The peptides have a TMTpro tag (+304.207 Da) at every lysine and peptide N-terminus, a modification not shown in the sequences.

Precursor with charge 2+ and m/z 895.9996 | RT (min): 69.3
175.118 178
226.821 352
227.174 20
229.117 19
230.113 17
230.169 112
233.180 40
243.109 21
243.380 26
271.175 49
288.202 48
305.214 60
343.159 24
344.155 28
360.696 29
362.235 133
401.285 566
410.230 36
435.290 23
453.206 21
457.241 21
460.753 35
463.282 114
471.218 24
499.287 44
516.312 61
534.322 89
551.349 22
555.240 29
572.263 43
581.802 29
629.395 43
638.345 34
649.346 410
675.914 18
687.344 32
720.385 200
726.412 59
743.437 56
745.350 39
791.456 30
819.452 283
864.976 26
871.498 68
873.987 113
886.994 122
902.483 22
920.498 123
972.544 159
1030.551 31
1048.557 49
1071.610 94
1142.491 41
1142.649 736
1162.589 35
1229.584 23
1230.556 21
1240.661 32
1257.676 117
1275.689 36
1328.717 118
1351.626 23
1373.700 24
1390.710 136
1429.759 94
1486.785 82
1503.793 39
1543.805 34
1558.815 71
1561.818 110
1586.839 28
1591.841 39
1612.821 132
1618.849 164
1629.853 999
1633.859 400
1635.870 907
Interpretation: GTADAVTQNLDIIR (confidence 0.99)
Formula: C70[13C]7H132N20[15N]2O26 | Precursor mass error: -0.7 ppm | Share of listed intensity explained: 52% | Cleavages seen: 13 of 13 | Neutral mass: 1789.985 Da | Order not fixed by the main ion series: none
Peak annotations: 175.12 -> y1 +R | 288.20 -> y2 +I | 401.29 -> y3 +I | 516.31 -> y4 +D | 629.40 -> y5 +L | 743.44 -> y6 +N | 871.50 -> y7 +Q | 972.54 -> y8 +T | 1071.61 -> y9 +V | 1142.65 -> y10 +A | 1257.68 -> y11 +D | 1328.72 -> y12 +A | 1429.76 -> y13 +T | 362.24 -> b1 +G | 463.28 -> b2 +T | 534.32 -> b3 +A | 649.35 -> b4 +D | 720.39 -> b5 +A | 819.45 -> b6 +V | 920.50 -> b7 +T | 1048.56 -> b8 +Q | 1162.59 -> b9 +N | 1275.69 -> b10 +L | 1390.71 -> b11 +D | 1503.79 -> b12 +I | 271.18 -> y2-NH3 | 499.29 -> y4-NH3 | 726.41 -> y6-NH3 | 902.48 -> b7-H2O | 1030.55 -> b8-H2O | 435.29 -> a2 | 791.46 -> a6 | 886.99 -> prec-H2O++ | 227.17 -> int(II) | 229.12 -> int(LD) | 230.11 -> int(TQ) | 243.11 -> int(QN) | 343.16 -> int(NLD) | 344.16 -> int(TQN) | 457.24 -> int(TQNL) | 471.22 -> int(QNLD) | 305.21 -> tag ion

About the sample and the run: The digesting enzyme was trypsin. Data were collected on Orbitrap Fusion Lumos.